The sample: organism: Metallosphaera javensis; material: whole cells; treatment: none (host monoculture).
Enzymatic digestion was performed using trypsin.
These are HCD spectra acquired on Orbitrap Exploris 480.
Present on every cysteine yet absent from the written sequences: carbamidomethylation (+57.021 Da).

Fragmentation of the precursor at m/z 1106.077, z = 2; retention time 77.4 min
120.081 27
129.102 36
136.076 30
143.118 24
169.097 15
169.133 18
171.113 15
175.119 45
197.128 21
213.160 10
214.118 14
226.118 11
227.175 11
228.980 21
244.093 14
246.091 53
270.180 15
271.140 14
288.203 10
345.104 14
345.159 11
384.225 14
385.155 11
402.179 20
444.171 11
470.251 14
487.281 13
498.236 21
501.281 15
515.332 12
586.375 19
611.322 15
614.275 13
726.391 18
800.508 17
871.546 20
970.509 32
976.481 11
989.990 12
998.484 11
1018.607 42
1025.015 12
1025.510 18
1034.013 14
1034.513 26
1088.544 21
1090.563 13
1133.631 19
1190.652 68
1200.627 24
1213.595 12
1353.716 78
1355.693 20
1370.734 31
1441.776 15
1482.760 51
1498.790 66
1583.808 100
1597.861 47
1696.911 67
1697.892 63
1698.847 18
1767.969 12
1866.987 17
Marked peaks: 175.119 [y1], 288.203 [y2], 515.332 [y5], 800.508 [y8], 871.546 [y9], 1018.607 [y10], 1133.631 [y11], 1190.652 [y12], 1353.716 [y13], 1482.760 [y14], 1583.808 [y15], 246.091 [b2], 498.236 [b5-NH3], 611.322 [b6-NH3], 143.118 [internal IG-CO], 171.113 [internal IG], 213.160 [internal VL], 227.175 [internal II], 270.180 [internal IGV], 384.225 [internal NIGV], 120.081 [imm(F)], 136.076 [imm(Y)]
Best candidate: MNIGVLTEYGDFATLAGGIIR (prob. 0.99)
Modified residues: none
Molecular formula: C99H159N25O30S
Neutral mass: 2210.139 Da
Residues the ladder does not order: M1-N2, I3-L6, T14-A16, G17-I19